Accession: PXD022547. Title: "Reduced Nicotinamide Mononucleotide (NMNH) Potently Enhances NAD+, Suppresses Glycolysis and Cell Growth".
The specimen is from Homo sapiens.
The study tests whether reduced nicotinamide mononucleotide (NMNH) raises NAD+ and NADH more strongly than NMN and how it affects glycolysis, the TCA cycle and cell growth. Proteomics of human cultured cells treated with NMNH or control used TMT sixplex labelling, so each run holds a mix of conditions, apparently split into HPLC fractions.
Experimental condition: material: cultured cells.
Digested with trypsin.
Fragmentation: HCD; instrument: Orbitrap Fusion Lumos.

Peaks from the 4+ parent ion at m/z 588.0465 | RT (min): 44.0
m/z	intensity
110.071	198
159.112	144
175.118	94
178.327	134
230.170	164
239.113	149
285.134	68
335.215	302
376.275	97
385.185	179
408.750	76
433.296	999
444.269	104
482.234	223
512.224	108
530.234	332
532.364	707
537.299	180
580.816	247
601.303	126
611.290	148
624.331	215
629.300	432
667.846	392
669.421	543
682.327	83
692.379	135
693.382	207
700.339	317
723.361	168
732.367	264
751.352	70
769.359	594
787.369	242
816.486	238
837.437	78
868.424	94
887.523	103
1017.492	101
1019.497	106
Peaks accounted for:
mz,ion
433.296,y2+
532.364,y3+
769.359,b8-H2O+
669.421,y4+
629.300,b6+
667.846,y11++
530.234,b5+
700.339,b7+
335.215,y4++
732.367,y12++
580.816,y9++
787.369,b8+
816.486,y5+
624.331,y10++
110.071,immonium H
537.299,y8++
385.185,b8-H2O++
723.361,y12-H2O++
230.170,cleaved tag
239.113,b2+
611.290,b6-H2O+
601.303,a6+
512.224,b5-H2O+
444.269,y6++
887.523,y6+
376.275,y1+
868.424,b9-H2O+
682.327,b7-H2O+
408.750,y5++
285.134,int FH
Candidates:
- HTFSGVASVESSSGEAFHVGK(+229.16) | 99%
PTMs: a TMT 6/10/11-plex tag on K21
Elemental formula: C100[13C]4H158N27[15N]O34
Theoretical neutral mass: 2348.1600 Da
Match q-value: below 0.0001
From protein: Alpha-2-HS-glycoprotein (AHSG, P12763)
Protein positions: 313-333
Measured neutral mass: 2348.157 Da
Residues whose order the peaks leave open: H1-T2, F3-G5, G14-E15